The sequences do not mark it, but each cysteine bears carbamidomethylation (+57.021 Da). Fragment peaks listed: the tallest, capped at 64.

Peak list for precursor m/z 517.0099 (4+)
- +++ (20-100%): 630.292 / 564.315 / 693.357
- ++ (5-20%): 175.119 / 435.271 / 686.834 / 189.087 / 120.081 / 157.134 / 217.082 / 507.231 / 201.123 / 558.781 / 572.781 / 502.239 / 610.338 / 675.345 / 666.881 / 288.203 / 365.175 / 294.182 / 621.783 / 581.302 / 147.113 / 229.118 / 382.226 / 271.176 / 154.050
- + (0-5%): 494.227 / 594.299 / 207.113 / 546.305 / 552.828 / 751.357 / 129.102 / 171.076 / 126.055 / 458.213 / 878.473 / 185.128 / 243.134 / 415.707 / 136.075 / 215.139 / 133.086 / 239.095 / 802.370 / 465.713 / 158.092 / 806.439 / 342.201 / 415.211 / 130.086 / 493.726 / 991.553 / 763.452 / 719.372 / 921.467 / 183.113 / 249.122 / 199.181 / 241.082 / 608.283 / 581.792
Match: RWDRDGSGTLDLEEFLR (confident)
Modified residues: none; Molecular formula: C89H137N27O30; Calculated mass: 2064.0025 Da; Mass error: +3.9 ppm; Share of listed intensity explained: 65%; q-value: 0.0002; Measured neutral mass: 2064.010 Da
Assignments: 120.081 -> immonium F, 158.092 -> y1-NH3, 175.119 -> y1, 201.123 -> int LD-CO, 215.139 -> int TL, 229.118 -> int LD, 243.134 -> int LE, 271.176 -> y2-NH3, 288.203 -> y2, 342.201 -> int LDL, 365.175 -> b5++, 435.271 -> y3, 458.213 -> b3, 465.713 -> b8++, 507.231 -> b9-H2O++, 546.305 -> y4-H2O, 564.315 -> y4, 572.781 -> b10++, 621.783 -> b11-NH3++, 630.292 -> b11++, 675.345 -> y5-H2O, 686.834 -> b12++, 693.357 -> y5, 751.357 -> b13++, 806.439 -> y6, 921.467 -> y7

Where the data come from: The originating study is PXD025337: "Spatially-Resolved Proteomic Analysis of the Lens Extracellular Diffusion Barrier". The specimen is from Bos taurus. Conditions of this sample: material: lens cortex (laser capture microdissected). Proteins were cut into peptides with trypsin. The mass spectrometer used was Q Exactive Plus, with HCD as the fragmentation method.